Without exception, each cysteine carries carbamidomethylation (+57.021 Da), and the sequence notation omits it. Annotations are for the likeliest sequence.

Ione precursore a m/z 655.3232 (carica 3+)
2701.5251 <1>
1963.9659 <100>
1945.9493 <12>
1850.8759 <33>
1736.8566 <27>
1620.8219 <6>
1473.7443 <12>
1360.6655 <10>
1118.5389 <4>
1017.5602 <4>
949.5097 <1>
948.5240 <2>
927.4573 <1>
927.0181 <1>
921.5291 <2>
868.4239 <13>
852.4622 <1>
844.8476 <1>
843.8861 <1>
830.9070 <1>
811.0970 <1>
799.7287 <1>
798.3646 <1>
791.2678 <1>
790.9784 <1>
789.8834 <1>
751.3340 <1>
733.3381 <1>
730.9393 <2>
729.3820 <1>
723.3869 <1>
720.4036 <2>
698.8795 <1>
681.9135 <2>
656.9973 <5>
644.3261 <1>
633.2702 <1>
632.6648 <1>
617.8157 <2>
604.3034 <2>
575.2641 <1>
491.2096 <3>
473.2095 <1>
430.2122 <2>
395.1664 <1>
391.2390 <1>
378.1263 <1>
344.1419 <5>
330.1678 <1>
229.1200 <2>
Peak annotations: 1118.5389 y7 | 1360.6655 y9 | 1473.7443 y10 | 1620.8219 y11 | 868.4239 y12(2+) | 1850.8759 y13 | 229.1200 b2 | 344.1419 b3 | 491.2096 b4 | 604.3034 b5 | 733.3381 b6 | 830.9070 b12(2+) | 473.2095 b4-H2O | 1963.9659 prec
Candidate sequences:
1) LDDFLELNHK[hydroxyisobutyryl]YWER | 80%
2) other | 20%
Neutral mass: 1962.948 Da

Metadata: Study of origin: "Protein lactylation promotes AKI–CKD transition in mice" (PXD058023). The sample comes from Mus musculus. Sample conditions: material: kidney. Protein cleavage by trypsin. What were the spectra measured on? timsTOF Pro. Processing: isotope clusters collapsed and converted to charge 1; other peaks left as measured.